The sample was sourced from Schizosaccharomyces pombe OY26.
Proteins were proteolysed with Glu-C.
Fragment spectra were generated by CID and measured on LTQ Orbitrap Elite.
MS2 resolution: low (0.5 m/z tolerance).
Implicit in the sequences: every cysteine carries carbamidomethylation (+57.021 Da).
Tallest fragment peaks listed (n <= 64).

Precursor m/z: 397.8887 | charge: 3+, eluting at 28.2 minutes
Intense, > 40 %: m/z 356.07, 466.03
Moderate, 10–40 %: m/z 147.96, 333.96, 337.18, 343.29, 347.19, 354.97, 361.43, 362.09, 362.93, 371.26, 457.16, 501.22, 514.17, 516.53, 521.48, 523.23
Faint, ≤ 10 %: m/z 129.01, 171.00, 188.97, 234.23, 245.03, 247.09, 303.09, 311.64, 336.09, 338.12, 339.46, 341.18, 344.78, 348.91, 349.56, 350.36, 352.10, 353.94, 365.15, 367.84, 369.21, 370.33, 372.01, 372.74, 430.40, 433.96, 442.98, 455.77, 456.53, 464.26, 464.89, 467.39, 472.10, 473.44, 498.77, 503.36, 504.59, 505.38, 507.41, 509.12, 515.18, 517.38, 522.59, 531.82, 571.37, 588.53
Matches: {"CTARVTKKVE": 0.99}
Modified residues: only the fixed ones
Elemental formula: C49H90N16O16S
Calculated mass: 1190.6441 Da
Mass error: +0.1 ppm
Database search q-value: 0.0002
Protein match: Cytochrome b-c1 complex subunit 6 (qcr6, O42932)
Residues: 173-182
Taxon: Schizosaccharomyces pombe
Observed mass: 1190.644 Da
Matched peaks:
y1: 147.96
y2: 247.09
y8(2+): 466.03
b4-17: 472.10
b8(2+): 473.44
y4: 503.36
y9(2+): 516.53
b9(2+): 523.23